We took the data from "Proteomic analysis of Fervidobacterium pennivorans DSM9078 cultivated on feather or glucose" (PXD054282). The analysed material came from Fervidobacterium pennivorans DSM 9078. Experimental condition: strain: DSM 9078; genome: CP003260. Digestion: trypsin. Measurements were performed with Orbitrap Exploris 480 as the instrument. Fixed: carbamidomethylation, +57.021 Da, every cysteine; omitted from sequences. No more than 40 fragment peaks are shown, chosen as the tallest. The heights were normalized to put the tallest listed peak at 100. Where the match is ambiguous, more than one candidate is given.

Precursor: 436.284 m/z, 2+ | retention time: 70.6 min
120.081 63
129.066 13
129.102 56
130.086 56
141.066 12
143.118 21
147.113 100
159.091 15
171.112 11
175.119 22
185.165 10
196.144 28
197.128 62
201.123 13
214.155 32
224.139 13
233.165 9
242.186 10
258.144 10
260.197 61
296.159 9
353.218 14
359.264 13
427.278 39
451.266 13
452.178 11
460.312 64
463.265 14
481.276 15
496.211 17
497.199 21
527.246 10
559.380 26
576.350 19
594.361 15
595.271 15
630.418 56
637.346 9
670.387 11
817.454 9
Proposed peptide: QLAVSLLK
Conf.: 99%
Mods: none
Theoretical neutral mass: 870.5539 Da
Intensity explained: 60%
Backbone bonds with an ion: 5 of 7
Source protein: ABC-type dipeptide transport system, periplasmic component (Ferpe_1462, H9UDD8)
Protein positions: 393-400
Taxon: Fervidobacterium pennivorans
Specificity: one end was not made by the enzyme
Fragment matches: y_1 at 147.11, y_2 at 260.20, y_4 at 460.31, y_5 at 559.38, y_6 at 630.42, y_1-H2O at 129.10, y_1-NH3 at 130.09, y_2-H2O at 242.19, b_2-H2O at 224.14, b_3-NH3 at 296.16, b_5-H2O at 481.28, b_6-H2O at 594.36, a_2 at 214.16, p-H2O++ at 427.28, internal AV-CO at 143.12, internal AV at 171.11, internal SL at 201.12, internal AVS at 258.14